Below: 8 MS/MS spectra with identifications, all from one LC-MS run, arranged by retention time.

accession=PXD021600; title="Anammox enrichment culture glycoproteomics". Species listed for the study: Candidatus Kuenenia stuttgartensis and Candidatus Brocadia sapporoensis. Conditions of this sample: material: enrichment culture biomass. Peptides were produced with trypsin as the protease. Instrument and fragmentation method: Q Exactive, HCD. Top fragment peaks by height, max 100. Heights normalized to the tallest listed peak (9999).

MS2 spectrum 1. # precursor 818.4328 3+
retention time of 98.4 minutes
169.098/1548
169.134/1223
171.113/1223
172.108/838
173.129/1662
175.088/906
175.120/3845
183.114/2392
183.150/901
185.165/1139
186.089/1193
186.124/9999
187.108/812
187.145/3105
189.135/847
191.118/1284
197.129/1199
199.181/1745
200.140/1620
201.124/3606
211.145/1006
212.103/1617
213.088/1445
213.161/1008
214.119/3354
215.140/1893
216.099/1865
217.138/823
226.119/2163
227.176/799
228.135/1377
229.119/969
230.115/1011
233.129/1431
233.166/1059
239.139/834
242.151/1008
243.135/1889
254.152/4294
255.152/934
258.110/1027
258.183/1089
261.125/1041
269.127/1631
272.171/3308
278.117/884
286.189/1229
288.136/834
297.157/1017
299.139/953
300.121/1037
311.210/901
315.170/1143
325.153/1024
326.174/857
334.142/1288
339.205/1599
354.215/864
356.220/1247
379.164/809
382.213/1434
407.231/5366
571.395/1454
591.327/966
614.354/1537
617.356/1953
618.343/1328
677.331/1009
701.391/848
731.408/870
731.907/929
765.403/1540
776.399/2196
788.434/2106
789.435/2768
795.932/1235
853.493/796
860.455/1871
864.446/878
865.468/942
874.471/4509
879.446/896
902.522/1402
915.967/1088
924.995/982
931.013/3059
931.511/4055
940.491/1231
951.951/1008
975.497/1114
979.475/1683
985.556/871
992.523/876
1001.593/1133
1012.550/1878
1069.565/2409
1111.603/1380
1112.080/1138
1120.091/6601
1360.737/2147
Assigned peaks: 175.120 is y1 +R, 618.343 is y5, 765.403 is y6 +F, 992.523 is y8 +NL, 1360.737 is y12, 874.471 is y16²⁺, 931.013 is y17²⁺ +L, 1012.550 is y18²⁺ +Y, 1069.565 is y19²⁺ +N, 1120.091 is y20²⁺ +T, 214.119 is b2 +NV, 315.170 is b3 +T, 975.497 is y8-NH3, 865.468 is y16-H2O²⁺, 297.157 is b3-H2O, 186.124 is a2, 379.164 is internal-TNY, 931.511 is y17²⁺ iso1
Best hit: NVTNYLGSSRPTAVNLFWGLSR picked at isotope +1
How sure: 90%
Lower-ranked matches: none close
Modified residues: none
Molecular formula: C110H170N32O32
Share of listed intensity explained: 30%
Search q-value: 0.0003
Order not shown by the fragments: N1-V2, G7-R10, P11-V14, N15-L16, W18-S21

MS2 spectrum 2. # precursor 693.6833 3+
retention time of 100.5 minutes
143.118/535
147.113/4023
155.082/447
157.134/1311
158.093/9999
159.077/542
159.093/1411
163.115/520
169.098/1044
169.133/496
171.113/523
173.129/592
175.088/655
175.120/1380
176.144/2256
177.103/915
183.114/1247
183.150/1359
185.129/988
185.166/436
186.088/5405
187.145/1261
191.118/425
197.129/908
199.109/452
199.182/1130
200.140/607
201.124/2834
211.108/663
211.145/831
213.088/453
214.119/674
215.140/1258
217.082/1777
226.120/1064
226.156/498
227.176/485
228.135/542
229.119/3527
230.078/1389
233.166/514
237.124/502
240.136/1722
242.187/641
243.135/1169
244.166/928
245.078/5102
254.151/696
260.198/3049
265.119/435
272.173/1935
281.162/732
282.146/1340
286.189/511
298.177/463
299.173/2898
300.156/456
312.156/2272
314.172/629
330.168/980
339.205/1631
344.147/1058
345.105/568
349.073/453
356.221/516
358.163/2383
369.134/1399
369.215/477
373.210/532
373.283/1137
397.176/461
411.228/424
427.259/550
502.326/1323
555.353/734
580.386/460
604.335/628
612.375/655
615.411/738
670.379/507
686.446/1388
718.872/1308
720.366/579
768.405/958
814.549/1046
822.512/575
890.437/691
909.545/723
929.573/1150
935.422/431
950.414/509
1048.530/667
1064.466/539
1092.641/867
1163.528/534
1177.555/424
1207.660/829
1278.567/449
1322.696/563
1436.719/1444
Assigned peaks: 147.113 is y1 +K, 260.198 is y2 +I, 373.283 is y3 +I, 187.145 is y3²⁺, 502.326 is y4 +E, 615.411 is y5 +L, 686.446 is y6 +A, 814.549 is y7 +K, 929.573 is y8 +D, 1092.641 is y9 +Y, 1207.660 is y10 +D, 604.335 is y10²⁺, 1322.696 is y11 +D, 718.872 is y12²⁺ +N, 768.405 is y13²⁺ +V, 890.437 is y15²⁺ +DE, 186.088 is b2 +NA, 299.173 is b3 +L, 242.187 is y2-H2O, 281.162 is b3-H2O, 282.146 is b3-NH3, 397.176 is b4-NH3, 158.093 is a2, 300.156 is internal-ALD, 314.172 is internal-ALE, 344.147 is internal-DEV, 345.105 is internal-NDD, 356.221 is internal-LEI, 358.163 is internal-LDE, 427.259 is internal-ALEI
Best hit: NALDEVNDDYDKALEIIK picked at isotope +1
How sure: 99%
Lower-ranked matches: none close
Modified residues: none
Molecular formula: C90H144N22O34
Share of listed intensity explained: 42%
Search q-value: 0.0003
Order not shown by the fragments: N1-A2, D4-E5

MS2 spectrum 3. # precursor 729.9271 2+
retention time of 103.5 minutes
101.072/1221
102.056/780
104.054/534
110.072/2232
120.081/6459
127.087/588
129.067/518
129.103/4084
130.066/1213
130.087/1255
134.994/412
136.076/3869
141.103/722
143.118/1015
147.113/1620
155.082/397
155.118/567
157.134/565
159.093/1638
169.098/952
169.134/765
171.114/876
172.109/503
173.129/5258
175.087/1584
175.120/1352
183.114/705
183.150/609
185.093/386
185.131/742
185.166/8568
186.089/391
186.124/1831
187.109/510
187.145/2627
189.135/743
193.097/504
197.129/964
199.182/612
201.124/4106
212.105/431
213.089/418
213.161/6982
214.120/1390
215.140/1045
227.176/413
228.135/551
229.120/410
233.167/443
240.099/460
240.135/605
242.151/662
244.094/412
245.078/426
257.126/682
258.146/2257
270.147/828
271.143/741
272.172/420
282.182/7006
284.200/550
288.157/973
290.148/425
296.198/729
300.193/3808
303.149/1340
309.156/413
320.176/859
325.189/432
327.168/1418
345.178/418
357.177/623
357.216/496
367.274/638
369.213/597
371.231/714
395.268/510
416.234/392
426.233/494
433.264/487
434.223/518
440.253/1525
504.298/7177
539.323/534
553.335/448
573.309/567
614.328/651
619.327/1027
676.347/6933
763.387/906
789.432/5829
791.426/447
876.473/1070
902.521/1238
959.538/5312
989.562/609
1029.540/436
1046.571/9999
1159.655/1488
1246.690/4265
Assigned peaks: 189.135 is y1 +R(me), 320.176 is y2 +M, 433.264 is y3 +I, 504.298 is y4 +A, 619.327 is y5 +D, 676.347 is y6 +G, 789.432 is y7 +L, 902.521 is y8 +L, 959.538 is y9 +G, 1046.571 is y10 +S, 1159.655 is y11 +I, 1246.690 is y12 +S, 213.161 is b2 +VL, 300.193 is b3 +S, 172.109 is y1-NH3, 303.149 is y2-NH3, 416.234 is y3-NH3, 1029.540 is y10-NH3, 282.182 is b3-H2O, 395.268 is b4-H2O, 539.323 is b6-H2O, 185.166 is a2, 143.118 is internal-GL-CO, 157.134 is internal-AI-CO, 171.114 is internal-GL, 173.129 is internal-LS-CO, 183.114 is internal-LS-H2O, 185.131 is internal-AI, 199.182 is internal-LL-CO, 201.124 is internal-LS, 227.176 is internal-LL, 240.135 is internal-ISG-H2O, 244.094 is internal-GDA, 258.146 is internal-ISG, 270.147 is internal-SIS-H2O, 284.200 is internal-GLL, 288.157 is internal-SIS, 345.178 is internal-SISG, 357.177 is internal-LGDA, 371.231 is internal-ISGL, 104.054 is imm(M)
Best hit: VLSISGLLGDAIMR(me)
How sure: 90%
Lower-ranked matches: none close
Modified residues: methylation on R14
Molecular formula: C64H115N17O19S
Share of listed intensity explained: 62%
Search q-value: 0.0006
Order not shown by the fragments: V1-L2

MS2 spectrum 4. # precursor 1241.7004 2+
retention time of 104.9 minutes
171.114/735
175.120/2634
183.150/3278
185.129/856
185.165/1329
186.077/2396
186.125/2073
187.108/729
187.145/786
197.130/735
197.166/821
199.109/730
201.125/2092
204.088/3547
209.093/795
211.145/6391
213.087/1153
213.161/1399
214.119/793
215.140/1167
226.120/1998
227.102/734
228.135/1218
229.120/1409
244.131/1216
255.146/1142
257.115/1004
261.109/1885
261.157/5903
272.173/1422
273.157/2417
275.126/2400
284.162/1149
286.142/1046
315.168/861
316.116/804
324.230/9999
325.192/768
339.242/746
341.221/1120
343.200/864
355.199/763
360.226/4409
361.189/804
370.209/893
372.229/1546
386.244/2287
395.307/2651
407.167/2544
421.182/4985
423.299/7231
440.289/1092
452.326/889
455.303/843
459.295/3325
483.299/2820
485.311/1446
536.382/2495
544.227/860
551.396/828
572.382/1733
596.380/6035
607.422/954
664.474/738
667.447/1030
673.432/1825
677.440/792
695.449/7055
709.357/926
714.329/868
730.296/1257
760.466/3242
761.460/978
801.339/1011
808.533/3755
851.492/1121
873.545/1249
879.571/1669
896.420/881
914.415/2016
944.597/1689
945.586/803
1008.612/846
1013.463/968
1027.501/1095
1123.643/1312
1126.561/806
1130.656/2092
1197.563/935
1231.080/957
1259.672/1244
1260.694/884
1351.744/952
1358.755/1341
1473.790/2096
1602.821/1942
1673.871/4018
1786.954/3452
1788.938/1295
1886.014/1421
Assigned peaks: 261.157 is y2 +NK, 360.226 is y3 +V, 459.295 is y4 +V, 572.382 is y5 +L, 673.432 is y6 +T, 760.466 is y7 +S, 873.545 is y8 +L, 1130.656 is y11 +GEA, 1358.755 is y13 +VE, 1473.790 is y14 +D, 1602.821 is y15 +E, 1673.871 is y16 +A, 1786.954 is y17 +I, 1886.014 is y18 +V, 273.157 is b3 +SGK, 370.209 is b4 +P, 483.299 is b5 +L, 596.380 is b6 +L, 695.449 is b7 +V, 808.533 is b8 +I, 879.571 is b9 +A, 1008.612 is b10 +E, 1123.643 is b11 +D, 1351.744 is b13 +VE, 244.131 is y2-NH3, 343.200 is y3-NH3, 255.146 is b3-H2O, 677.440 is b7-H2O, 455.303 is a5, 286.142 is internal-VEG, 316.116 is internal-AED, 324.230 is internal-PLL, 339.242 is internal-KPL, 423.299 is internal-PLLV, 452.326 is internal-KPLL, 536.382 is internal-PLLVI, 607.422 is internal-PLLVIA
Best hit: SGKPLLVIAEDVEGEALSTLVVNK picked at isotope +1
How sure: 99%
Lower-ranked matches: none close
Modified residues: none
Molecular formula: C110H189N27O37
Share of listed intensity explained: 51%
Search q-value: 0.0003
Order not shown by the fragments: S1-K3, V12-E13, G14-A16, N23-K24

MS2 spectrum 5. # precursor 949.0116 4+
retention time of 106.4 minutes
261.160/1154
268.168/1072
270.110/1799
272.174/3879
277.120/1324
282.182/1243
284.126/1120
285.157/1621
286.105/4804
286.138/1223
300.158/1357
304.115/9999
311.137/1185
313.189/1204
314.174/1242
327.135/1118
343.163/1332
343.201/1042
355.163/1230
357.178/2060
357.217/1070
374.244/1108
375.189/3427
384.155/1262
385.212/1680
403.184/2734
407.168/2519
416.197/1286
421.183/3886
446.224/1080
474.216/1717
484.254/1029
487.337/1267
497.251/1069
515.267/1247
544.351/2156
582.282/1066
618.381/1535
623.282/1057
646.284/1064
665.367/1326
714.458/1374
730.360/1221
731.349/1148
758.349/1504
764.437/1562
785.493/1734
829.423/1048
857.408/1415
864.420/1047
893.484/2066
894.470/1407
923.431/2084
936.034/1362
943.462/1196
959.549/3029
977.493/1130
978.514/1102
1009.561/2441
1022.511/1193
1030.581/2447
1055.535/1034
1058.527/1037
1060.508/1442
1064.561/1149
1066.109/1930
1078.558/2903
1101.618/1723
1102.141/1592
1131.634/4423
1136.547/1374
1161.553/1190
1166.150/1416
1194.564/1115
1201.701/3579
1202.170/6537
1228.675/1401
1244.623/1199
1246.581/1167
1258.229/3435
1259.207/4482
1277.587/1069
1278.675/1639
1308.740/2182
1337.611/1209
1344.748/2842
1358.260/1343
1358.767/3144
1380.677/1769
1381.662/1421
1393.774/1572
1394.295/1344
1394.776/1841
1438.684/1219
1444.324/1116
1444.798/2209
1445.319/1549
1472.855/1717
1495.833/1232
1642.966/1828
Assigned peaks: 487.337 is y4, 618.381 is y5 +M, 959.549 is y9, 1030.581 is y10 +A, 1131.634 is y11 +T, 1344.748 is y13 +NV, 1472.855 is y14 +K, 1642.966 is y16 +GL, 936.034 is y18²⁺ +VE, 1009.561 is y19²⁺ +F, 1066.109 is y20²⁺ +I, 1101.618 is y21²⁺ +A, 1166.150 is y22²⁺ +E, 1258.229 is y24²⁺ +LA, 1358.260 is y26²⁺ +TV, 1393.774 is y27²⁺ +A, 1444.324 is y28²⁺ +T, 304.115 is b3 +TSD, 403.184 is b4 +V, 474.216 is b5 +A, 1277.587 is b14, 286.105 is b3-H2O, 375.189 is a4, 446.224 is a5, 285.157 is internal-ANV, 300.158 is internal-EGL, 314.174 is internal-LAE, 343.163 is internal-DVAG, 385.212 is internal-LAEA, 416.197 is internal-ANVM, 1358.767 is y26²⁺ iso1
Best hit: TSDVAGDGTTTATVLAEAIFVEGLKNVTAGANVMALKR picked at isotope +1
How sure: 99%
Lower-ranked matches: none close
Modified residues: none
Molecular formula: C163H275N45O56S
Share of listed intensity explained: 39%
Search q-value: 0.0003
Order not shown by the fragments: T1-D3, G6-T10, T13-V14, L15-A16, V21-E22, G23-L24, N26-V27, G30-V33, A35-R38

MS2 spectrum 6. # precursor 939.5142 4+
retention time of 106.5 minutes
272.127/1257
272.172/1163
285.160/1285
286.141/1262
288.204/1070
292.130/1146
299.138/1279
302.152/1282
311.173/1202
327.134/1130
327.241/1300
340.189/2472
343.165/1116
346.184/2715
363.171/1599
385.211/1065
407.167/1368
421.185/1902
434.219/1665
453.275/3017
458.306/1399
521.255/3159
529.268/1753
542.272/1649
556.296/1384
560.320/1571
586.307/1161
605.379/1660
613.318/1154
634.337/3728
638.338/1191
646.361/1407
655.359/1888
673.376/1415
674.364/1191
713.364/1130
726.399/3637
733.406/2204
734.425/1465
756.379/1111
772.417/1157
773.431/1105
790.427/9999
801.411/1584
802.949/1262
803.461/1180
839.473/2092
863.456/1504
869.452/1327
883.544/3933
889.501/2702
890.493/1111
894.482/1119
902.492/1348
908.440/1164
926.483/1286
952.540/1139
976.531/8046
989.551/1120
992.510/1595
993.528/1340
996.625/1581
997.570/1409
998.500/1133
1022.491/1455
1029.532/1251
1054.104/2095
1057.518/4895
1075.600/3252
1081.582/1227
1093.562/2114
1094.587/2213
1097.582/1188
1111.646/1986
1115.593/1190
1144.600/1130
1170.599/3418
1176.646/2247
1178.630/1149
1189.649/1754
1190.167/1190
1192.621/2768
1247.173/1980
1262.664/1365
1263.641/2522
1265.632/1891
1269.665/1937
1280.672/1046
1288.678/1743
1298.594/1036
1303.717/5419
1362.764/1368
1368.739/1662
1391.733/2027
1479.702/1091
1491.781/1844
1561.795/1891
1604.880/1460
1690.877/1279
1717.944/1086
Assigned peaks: 288.204 is y2 +IR, 458.306 is y4 +GI, 605.379 is y5 +F, 734.425 is y6 +E, 863.456 is y7 +E, 992.510 is y8 +E, 1093.562 is y9 +T, 1561.795 is y13, 1192.621 is y20²⁺, 756.379 is b7, 869.452 is b8 +I, 926.483 is b9 +G, 1057.518 is b10 +M, 529.268 is b10²⁺, 1170.599 is b11 +L, 1269.665 is b12 +V, 1368.739 is b13 +V, 733.406 is b14²⁺ +P
Best hit: IAGYVHDIGMLVVPIELLEKEEPLTEEEFGIIR picked at isotope +3
How sure: 99%
Lower-ranked matches: none close
Modified residues: none
Molecular formula: C172H275N39O52S
Share of listed intensity explained: 19%
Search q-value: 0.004
Order not shown by the fragments: I1-D7, I15-K20, E21-L24, G30-I31, I32-R33

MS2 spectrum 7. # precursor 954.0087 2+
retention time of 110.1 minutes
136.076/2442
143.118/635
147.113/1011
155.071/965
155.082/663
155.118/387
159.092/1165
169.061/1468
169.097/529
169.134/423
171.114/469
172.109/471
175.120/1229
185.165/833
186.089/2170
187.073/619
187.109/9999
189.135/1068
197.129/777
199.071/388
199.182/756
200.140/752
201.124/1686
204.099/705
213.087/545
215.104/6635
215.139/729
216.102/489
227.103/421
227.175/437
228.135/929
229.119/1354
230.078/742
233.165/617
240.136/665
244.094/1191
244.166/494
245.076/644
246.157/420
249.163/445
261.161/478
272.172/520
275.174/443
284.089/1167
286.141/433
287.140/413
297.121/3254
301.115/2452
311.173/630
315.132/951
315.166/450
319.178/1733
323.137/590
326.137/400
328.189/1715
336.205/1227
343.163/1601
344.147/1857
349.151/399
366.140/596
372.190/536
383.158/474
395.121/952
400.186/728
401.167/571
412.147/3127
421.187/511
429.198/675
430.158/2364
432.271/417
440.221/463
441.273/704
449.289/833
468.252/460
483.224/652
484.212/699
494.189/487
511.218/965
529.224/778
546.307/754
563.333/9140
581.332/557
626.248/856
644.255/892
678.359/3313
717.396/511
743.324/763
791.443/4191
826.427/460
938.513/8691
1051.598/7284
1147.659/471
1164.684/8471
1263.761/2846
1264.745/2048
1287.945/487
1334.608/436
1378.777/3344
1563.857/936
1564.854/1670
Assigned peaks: 189.135 is y1 +R(me), 336.205 is y2 +F, 449.289 is y3 +I, 563.333 is y4 +N, 678.359 is y5 +D, 791.443 is y6 +I, 938.513 is y7 +F, 1051.598 is y8 +L, 1164.684 is y9 +L, 1263.761 is y10 +V, 1378.777 is y11 +D, 1563.857 is y13 +GQ, 215.104 is b2 +DV, 344.147 is b3 +E, 401.167 is b4 +G, 529.224 is b5 +Q, 644.255 is b6 +D, 743.324 is b7 +V, 172.109 is y1-NH3, 319.178 is y2-NH3, 546.307 is y4-NH3, 1147.659 is y9-NH3, 326.137 is b3-H2O, 383.158 is b4-H2O, 511.218 is b5-H2O, 626.248 is b6-H2O, 187.109 is a2, 169.061 is internal-EG-H2O, 186.089 is internal-GQ, 187.073 is internal-EG, 199.182 is internal-LL-CO, 200.140 is internal-NI-CO, 201.124 is internal-VE-CO, 227.175 is internal-LL, 228.135 is internal-NI, 229.119 is internal-VE, 230.078 is internal-DN, 233.165 is internal-LF-CO, 244.094 is internal-QD, 261.161 is internal-LF, 286.141 is internal-VEG, 297.121 is internal-EGQ-H2O, 301.115 is internal-GQD, 315.132 is internal-EGQ, 328.189 is internal-DVL, 343.163 is internal-QDV, 400.186 is internal-GQDV, 430.158 is internal-EGQD, 441.273 is internal-DVLL, 1564.854 is y13 iso1
Best hit: DVEGQDVLLFIDNIFR(me)
How sure: 85%
Lower-ranked matches: none close
Modified residues: methylation on R16
Molecular formula: C87H135N21O27
Share of listed intensity explained: 75%
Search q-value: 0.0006
Order not shown by the fragments: D1-V2

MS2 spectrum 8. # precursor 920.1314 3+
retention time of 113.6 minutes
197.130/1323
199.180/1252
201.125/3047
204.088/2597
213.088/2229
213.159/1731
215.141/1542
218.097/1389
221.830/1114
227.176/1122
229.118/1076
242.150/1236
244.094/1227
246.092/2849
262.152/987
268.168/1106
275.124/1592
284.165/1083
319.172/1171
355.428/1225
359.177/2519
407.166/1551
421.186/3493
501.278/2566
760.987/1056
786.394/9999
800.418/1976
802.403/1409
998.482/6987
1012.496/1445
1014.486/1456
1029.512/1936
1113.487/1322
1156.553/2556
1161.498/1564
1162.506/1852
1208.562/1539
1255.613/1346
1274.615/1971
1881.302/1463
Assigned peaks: 501.278 is y4, 786.394 is y7 +GPM, 998.482 is y9 +PD, 1156.553 is y11 +SA, 1255.613 is y12 +V, 246.092 is b2 +NM, 359.177 is b3 +I, 218.097 is a2, 242.150 is internal-GAI, 244.094 is internal-DGA
Best hit: NMITGAAQM(ox)DGAILVVSAPDGPMPQTR picked at isotope +1
How sure: 90%
Lower-ranked matches: none close
Modified residues: oxidation on M9
Molecular formula: C115H193N33O39S3
Share of listed intensity explained: 40%
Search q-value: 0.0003
Order not shown by the fragments: N1-M2, T4-V15, S17-A18, P19-D20, G21-M23, P24-R27